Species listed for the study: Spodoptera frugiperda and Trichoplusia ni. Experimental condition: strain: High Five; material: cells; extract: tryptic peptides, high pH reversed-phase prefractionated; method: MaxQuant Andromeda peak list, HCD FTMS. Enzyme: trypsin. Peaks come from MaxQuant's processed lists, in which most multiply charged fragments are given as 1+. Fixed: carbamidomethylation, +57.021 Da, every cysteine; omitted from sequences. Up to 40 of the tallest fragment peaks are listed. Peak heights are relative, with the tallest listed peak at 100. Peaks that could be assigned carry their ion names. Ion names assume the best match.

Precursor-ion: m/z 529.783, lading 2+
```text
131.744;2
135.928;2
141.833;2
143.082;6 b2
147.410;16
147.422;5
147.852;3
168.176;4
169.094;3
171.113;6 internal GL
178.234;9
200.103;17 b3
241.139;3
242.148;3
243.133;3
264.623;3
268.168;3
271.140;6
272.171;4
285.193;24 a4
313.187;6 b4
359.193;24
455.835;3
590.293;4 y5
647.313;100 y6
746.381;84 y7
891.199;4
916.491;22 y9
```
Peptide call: AAGLVGQESAR [near certain]
PTMs: none; Theoretical neutral mass: 1057.5516 Da; Matched intensity: 72%; Bonds covered: 5 of 10; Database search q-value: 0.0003; Measured neutral mass: 1057.551 Da